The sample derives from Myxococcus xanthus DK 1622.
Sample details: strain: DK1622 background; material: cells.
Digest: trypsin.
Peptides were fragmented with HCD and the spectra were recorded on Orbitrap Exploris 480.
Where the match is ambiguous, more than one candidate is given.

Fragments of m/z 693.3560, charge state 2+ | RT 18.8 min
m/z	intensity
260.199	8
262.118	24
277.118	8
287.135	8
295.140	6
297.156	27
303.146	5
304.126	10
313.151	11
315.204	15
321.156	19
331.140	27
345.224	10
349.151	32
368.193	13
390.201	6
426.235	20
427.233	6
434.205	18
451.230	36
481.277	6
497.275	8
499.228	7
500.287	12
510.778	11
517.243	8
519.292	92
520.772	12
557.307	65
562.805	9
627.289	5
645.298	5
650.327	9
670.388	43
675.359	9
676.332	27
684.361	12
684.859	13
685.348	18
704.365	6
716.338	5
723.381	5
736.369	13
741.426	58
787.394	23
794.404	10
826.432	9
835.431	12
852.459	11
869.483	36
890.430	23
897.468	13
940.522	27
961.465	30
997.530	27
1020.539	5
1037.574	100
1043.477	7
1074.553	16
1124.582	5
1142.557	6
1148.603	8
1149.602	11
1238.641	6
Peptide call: FGGSPAQALGGQAPK, probable
Mods: none | Molecular formula: C61H96N18O19 | Bond coverage: 11 of 14 | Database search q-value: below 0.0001 | Source protein: Uncharacterized protein (MXAN_4180, Q1D4R8) | Location: 194-208 | Protein's organism: Myxococcus xanthus | Precursor neutral mass: 1384.697 Da | Residues whose order the peaks leave open: G11-Q12, P14-K15
Ions assigned:
260.199	8	?
262.118	24	b3
277.118	8	?
287.135	8	?
295.140	6	?
297.156	27	internal-PAQ
303.146	5	?
304.126	10	?
313.151	11	internal-GSPA
315.204	15	y3
321.156	19	a4
331.140	27	b4-H2O
345.224	10	?
349.151	32	b4
368.193	13	internal-PAQA
390.201	6	?
426.235	20	y4-NH3
427.233	6	?
434.205	18	?
451.230	36	?
481.277	6	internal-PAQAL
497.275	8	?
499.228	7	b6-H2O
500.287	12	y5
510.778	11	y11-NH3^2
517.243	8	b6
519.292	92	y11^2
520.772	12	?
557.307	65	y6
562.805	9	y12^2
627.289	5	b7-H2O
645.298	5	b7
650.327	9	?
670.388	43	y7
675.359	9	?
676.332	27	?
684.361	12	prec-H2O^2
684.859	13	prec-H2O^2 13C
685.348	18	?
704.365	6	?
716.338	5	b8
723.381	5	?
736.369	13	?
741.426	58	y8
787.394	23	?
794.404	10	?
826.432	9	?
835.431	12	?
852.459	11	y9-NH3
869.483	36	y9
890.430	23	?
897.468	13	?
940.522	27	y10
961.465	30	?
997.530	27	?
1020.539	5	y11-NH3
1037.574	100	y11
1043.477	7	?
1074.553	16	?
1124.582	5	?
1142.557	6	b13
1148.603	8	?
1149.602	11	?
1238.641	6	y14